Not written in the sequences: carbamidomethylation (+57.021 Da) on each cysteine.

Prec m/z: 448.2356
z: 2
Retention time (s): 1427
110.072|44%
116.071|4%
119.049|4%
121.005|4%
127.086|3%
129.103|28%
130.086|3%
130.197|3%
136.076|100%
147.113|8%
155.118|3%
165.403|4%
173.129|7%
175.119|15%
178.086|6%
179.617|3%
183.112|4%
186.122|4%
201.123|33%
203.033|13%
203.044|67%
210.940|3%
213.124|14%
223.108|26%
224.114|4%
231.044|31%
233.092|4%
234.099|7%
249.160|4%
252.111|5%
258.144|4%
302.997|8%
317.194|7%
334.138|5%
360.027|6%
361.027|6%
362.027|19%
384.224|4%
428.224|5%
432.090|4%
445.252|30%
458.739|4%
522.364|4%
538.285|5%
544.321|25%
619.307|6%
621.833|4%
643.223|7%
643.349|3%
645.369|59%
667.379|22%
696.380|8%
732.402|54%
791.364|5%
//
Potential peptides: {"YSTVQAAR": "99%"}
Modified residues: none
Theoretical neutral mass: 894.4559 Da
Mass error: +0.8 ppm
Intensity explained: 49%
Backbone bonds with an ion: 6 of 7
Measured neutral mass: 894.457 Da
Fragment ions: 136.08 imm. Y; 173.13 internal TV-CO; 175.12 y1; 183.11 internal TV-H2O; 201.12 internal TV; 223.11 a2; 233.09 b2-H2O; 317.19 y3; 334.14 b3-H2O; 428.22 y4-NH3; 445.25 y4; 544.32 y5; 645.37 y6; 732.40 y7

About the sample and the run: Organism: Homo sapiens. The protein sample was treated with trypsin for digestion. Fragmentation: HCD.